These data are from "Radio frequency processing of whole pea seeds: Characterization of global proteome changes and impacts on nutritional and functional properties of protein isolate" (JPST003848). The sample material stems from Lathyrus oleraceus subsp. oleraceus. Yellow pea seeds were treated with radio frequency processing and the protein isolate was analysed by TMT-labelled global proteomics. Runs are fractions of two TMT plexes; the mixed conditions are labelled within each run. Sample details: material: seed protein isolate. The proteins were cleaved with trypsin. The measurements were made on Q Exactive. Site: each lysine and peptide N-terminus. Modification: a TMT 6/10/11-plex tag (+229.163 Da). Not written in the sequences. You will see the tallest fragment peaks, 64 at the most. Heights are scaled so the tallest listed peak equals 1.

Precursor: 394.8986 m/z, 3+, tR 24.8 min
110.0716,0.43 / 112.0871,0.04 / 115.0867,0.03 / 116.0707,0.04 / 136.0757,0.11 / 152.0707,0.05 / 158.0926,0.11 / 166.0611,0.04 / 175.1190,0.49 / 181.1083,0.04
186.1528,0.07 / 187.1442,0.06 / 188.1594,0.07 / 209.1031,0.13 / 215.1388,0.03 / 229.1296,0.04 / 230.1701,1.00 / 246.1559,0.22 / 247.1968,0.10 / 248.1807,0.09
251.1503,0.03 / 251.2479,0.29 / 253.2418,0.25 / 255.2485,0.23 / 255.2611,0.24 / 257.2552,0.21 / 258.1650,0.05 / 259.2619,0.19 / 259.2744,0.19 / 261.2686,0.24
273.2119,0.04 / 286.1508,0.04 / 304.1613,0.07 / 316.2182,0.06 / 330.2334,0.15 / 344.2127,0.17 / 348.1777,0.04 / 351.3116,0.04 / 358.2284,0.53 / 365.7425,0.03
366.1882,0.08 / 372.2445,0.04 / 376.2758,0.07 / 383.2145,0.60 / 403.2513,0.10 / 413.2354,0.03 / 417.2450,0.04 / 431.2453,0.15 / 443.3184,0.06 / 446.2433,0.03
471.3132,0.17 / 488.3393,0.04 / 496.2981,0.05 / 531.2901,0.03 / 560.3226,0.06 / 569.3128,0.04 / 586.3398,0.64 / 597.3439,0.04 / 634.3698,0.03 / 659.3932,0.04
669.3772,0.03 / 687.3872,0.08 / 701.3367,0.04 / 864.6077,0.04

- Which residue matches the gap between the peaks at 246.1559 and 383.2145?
  Gap of 137.0586 observed, consistent with residue mass 137.0589 for histidine (H).

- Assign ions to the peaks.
  175.1190 (y1 +R), 246.1559 (y2 +A), 383.2145 (y3 +H), 496.2981 (y4 +I), 597.3439 (y5 +T), 413.2354 (y7²⁺ +LD), 358.2284 (b1 +Q), 471.3132 (b2 +L), 586.3398 (b3 +D), 687.3872 (b4 +T), 158.0926 (y1-NH3), 229.1296 (y2-NH3), 366.1882 (y3-NH3), 348.1777 (y6-NH3²⁺), 569.3128 (b3-NH3), 669.3772 (b4-H2O), 330.2334 (a1), 443.3184 (a2), 659.3932 (a4), 181.1083 (int(HA-CO)), 187.1442 (int(TI-CO)), 209.1031 (int(HA)), 215.1388 (int(TI)), 251.1503 (int(IH)), 110.0716 (Imm-H), 112.0871 (Imm-R-NH3), 230.1701 (tag ion)

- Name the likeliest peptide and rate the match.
  QLDTIHAR (99%)

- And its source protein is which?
  Cupin type-1 domain-containing protein (KIW84_032049, A0A9D4XTC5, Pisum sativum), residues 38 to 45 (other genes whose proteins hold it: 1).

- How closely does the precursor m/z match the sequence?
  From the calculated m/z, 394.8979, an error of +1.7 ppm follows.

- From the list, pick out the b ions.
  b1, b2, b3 and b4.

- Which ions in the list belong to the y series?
  y1, y2, y3, y4, y5 and y7.